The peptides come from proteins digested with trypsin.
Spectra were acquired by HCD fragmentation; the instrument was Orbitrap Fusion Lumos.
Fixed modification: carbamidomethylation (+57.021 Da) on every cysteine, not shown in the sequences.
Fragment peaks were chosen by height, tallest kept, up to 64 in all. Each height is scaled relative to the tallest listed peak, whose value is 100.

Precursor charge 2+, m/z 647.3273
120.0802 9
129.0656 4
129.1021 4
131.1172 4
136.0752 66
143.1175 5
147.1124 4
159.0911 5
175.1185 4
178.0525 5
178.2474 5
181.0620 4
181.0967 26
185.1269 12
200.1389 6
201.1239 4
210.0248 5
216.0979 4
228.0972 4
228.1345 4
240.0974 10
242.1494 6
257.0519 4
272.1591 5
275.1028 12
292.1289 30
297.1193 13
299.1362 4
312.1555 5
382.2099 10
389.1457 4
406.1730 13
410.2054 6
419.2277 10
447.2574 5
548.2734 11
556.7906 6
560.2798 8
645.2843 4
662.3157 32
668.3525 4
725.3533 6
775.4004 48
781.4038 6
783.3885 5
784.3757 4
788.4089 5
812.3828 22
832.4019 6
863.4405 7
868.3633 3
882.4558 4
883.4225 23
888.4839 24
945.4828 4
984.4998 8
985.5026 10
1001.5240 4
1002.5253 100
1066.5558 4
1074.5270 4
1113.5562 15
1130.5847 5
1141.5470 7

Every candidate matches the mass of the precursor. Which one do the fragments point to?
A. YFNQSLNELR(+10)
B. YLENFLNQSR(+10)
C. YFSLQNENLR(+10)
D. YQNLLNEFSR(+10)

Choice D, YQNLLNEFSR(+10). b and y ions matched to peaks: 2 for A, 3 for B, 3 for C and 11 for D.

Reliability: almost certain
Peak labels: 120.08 = imm. F, 136.08 = imm. Y, 185.13 = y1, 200.14 = int(NL-CO), 228.13 = int(NL), 272.16 = y2, 275.10 = b2-NH3, 292.13 = b2, 389.15 = b3-NH3, 406.17 = b3, 419.23 = y3, 548.27 = y4, 556.79 = y9-H2O^2+, 645.28 = y5-NH3, 662.32 = y5, 775.40 = y6, 888.48 = y7, 985.50 = y8-NH3, 1002.53 = y8, 1113.56 = y9-NH3, 1130.58 = y9